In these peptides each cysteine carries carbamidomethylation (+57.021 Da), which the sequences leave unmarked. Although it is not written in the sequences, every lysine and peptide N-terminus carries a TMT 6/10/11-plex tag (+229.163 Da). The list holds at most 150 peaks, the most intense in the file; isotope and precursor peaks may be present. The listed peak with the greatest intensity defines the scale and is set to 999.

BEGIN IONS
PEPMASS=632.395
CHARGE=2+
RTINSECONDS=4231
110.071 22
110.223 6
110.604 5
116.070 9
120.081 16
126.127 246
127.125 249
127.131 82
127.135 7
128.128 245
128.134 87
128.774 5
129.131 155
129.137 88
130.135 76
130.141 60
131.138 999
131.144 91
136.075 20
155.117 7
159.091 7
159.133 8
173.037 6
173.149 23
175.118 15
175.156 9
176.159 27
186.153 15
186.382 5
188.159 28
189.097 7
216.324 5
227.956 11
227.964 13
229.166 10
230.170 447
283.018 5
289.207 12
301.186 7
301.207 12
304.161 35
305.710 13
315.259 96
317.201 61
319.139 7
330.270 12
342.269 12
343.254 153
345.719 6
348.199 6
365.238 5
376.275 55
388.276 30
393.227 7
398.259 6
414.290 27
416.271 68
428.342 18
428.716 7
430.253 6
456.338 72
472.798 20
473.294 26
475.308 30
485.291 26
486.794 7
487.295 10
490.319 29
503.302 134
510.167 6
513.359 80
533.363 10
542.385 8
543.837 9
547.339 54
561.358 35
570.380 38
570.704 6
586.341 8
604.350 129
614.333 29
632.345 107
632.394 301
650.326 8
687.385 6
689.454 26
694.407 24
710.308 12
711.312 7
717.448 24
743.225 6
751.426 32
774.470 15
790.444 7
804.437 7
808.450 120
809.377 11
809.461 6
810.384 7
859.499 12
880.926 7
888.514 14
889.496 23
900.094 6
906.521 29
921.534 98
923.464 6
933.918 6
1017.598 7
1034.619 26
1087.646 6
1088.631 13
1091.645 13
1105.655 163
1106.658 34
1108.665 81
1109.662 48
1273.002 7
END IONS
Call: LLGGFGNK [99%]
Calculated monoisotopic mass: 1262.7753 Da; Share of listed intensity explained: 71%; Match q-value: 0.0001; Protein's organism: Drosophila melanogaster; Neutral mass: 1262.775 Da
Annotated peaks:
120.081	Imm-F
126.127	reporter ion
127.125	reporter ion
127.131	reporter ion
127.135	reporter ion
128.128	reporter ion
128.134	reporter ion
129.131	reporter ion
129.137	reporter ion
130.135	reporter ion
130.141	reporter ion
131.138	reporter ion
131.144	reporter ion
230.170	whole tag
315.259	a1+
319.139	int FGN
343.254	b1+
376.275	y1+
428.342	a2+
456.338	b2+
473.294	y2-NH3+
490.319	y2+
513.359	b3+
542.385	a4+
547.339	y3+
570.380	b4+
632.394	prec++
689.454	a5+
694.407	y4+
717.448	b5+
751.426	y5+
774.470	b6+
808.450	y6+
888.514	b7+
921.534	y7+

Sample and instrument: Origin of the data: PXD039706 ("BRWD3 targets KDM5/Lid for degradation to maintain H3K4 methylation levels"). Sample from Drosophila melanogaster. Recorded for this sample: material: embryos; time: 18-24 h after egg laying; extract: anti-HA immunoprecipitation; mixed conditions: BRWD3-HA IP and Oregon-R control IP, 3 replicates each. Proteins were proteolysed with trypsin. The fragmentation method was HCD, and the measurements were made on Orbitrap Fusion.